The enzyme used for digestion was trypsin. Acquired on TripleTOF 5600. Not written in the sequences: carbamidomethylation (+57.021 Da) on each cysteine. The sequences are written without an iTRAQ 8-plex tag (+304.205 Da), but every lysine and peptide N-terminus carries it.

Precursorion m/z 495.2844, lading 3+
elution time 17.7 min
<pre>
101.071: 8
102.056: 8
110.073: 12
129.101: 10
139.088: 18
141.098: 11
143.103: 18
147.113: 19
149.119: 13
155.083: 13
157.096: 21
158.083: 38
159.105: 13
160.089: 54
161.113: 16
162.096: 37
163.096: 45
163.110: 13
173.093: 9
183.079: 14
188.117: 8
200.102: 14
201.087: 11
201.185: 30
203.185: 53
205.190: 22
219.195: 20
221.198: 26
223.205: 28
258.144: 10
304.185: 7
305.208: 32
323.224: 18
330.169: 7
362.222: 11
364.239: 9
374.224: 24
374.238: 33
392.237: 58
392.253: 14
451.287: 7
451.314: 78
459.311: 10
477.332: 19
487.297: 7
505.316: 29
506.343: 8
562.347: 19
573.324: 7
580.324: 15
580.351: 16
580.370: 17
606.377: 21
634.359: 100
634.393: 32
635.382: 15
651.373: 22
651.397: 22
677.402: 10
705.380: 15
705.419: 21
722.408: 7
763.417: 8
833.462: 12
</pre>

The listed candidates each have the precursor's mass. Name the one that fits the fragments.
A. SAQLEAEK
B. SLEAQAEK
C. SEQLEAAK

The answer is B. Matching the b and y ions to the spectrum gives 4 for A, 6 for B and 1 for C.

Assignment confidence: 0.95
Peak annotations: 101.071 imm(Q); 102.056 imm(E); 451.314 y1; 477.332 a2; 562.347 y2-H2O; 580.370 y2; 606.377 a3; 634.359 b3; 651.397 y3; 705.419 b4; 833.462 b5